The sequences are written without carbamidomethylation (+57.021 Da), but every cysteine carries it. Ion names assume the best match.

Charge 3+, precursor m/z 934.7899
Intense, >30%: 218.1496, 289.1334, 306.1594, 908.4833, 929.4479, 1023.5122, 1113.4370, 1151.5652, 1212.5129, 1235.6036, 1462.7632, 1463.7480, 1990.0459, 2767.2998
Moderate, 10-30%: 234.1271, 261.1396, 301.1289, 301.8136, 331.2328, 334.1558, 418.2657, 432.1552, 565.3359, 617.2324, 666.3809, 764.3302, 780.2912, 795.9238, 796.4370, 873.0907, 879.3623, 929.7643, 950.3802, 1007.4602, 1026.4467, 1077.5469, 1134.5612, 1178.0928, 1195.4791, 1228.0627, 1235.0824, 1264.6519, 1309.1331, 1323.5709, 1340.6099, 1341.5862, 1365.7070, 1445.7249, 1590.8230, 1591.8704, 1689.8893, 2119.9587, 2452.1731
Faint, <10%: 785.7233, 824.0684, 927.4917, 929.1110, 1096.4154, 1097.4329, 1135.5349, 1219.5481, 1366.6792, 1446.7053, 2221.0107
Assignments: 218.1496: y2 +AK; 331.2328: y3 +L; 418.2657: y4 +S; 565.3359: y5 +F; 666.3809: y6 +T; 908.4833: y8 +NQ; 1023.5122: y9 +D; 1151.5652: y10 +Q; 1264.6519: y11 +L; 1365.7070: y12 +T; 1462.7632: y13 +P; 1590.8230: y14 +K; 795.9238: y14(2+); 1689.8893: y15 +V; 1990.0459: y17 +HY; 1235.0824: y21(2+); 334.1558: b2 +WF; 950.3802: b7; 1113.4370: b8 +Y; 1212.5129: b9 +V; 1340.6099: b10 +K; 1134.5612: y10-17; 1445.7249: y13-17; 2452.1731: y21-17; 1096.4154: b8-17; 1195.4791: b9-17; 1323.5709: b10-17; 2119.9587: b17-17; 2221.0107: b18-17; 1228.0627: b20-17(2+); 306.1594: a2; 929.1110: prec-17(3+); 301.1289: int(YH)
Proposed sequence: WFDSNYHYVKPTLQDNQTFSLAK 99%
Elemental formula: C130H184N32O38; Theoretical neutral mass: 2801.3449 Da; Precursor mass error: +1.0 ppm; Explained intensity: 59%; Backbone bonds with an ion: 16 of 22; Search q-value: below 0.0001; Observed mass: 2801.348 Da; Residues whose order the peaks leave open: W1-F2, D3-Y6, N16-Q17, A22-K23

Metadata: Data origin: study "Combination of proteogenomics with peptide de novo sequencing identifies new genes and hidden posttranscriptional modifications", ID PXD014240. Sample from Sordaria macrospora. Sample conditions: strain: R19027 (wild type); genotype: wild type; genome: PRJNA391581; material: mycelium; time: 7 days; medium: BMM liquid medium; method: trypsin digestion, pH 8. Protein cleavage by trypsin.